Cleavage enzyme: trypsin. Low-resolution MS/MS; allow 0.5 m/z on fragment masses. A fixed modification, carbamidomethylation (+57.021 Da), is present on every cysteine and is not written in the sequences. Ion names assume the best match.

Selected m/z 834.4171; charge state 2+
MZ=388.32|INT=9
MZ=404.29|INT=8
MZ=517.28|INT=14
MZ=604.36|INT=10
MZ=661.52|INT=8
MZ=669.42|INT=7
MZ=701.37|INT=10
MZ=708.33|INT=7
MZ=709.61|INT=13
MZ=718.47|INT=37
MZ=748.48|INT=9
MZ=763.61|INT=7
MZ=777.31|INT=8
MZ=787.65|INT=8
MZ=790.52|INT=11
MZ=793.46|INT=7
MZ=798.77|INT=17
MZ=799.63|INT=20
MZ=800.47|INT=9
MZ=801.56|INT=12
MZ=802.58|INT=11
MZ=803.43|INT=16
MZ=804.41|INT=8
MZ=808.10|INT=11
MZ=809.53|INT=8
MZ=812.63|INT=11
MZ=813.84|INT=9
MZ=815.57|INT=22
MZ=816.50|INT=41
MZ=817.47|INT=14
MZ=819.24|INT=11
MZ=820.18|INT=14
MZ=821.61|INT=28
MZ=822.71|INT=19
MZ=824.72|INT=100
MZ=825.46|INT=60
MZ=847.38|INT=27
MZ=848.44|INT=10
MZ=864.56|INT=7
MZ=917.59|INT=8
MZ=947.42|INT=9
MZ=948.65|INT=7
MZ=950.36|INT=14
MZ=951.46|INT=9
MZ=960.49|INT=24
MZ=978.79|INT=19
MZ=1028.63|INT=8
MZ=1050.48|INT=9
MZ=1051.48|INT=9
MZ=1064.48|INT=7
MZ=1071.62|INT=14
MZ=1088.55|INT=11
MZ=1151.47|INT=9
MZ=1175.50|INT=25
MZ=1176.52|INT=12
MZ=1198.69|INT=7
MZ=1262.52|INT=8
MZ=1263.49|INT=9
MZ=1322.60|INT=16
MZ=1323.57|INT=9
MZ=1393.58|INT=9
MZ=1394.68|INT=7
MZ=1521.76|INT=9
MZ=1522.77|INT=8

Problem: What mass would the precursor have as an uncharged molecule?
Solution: The expression (m/z − 1.00728) × 2 evaluates to 1666.820 Da.

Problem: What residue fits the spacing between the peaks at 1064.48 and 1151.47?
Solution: The residue matching the gap of 86.99 is serine (S), residue mass 87.03.

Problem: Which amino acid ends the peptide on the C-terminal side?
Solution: Lysine (K).

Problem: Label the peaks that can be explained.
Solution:
y3+	388.32
y4+	517.28
y5+	604.36
y6-NH3+	701.37
b6+	708.33
y6+ or y12++	718.47
a7+	793.46
b7-H2O+	803.43
p-H2O++	825.46
y7+	847.38
y7+ isotope	848.44
b8+	950.36
b8+ isotope	951.46
y8+	960.49
b9+	1064.48
y9+	1088.55
b10+	1151.47
y10+	1175.50
y10+ isotope	1176.52
b11-H2O+	1262.52
b11-NH3+	1263.49
y11+	1322.60
y11+ isotope	1323.57
b12+	1393.58
b12+ isotope	1394.68
b13+	1521.76
b13+ isotope	1522.77

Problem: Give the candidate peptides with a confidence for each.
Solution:
1) TMIFSQLENSEIQK (99%)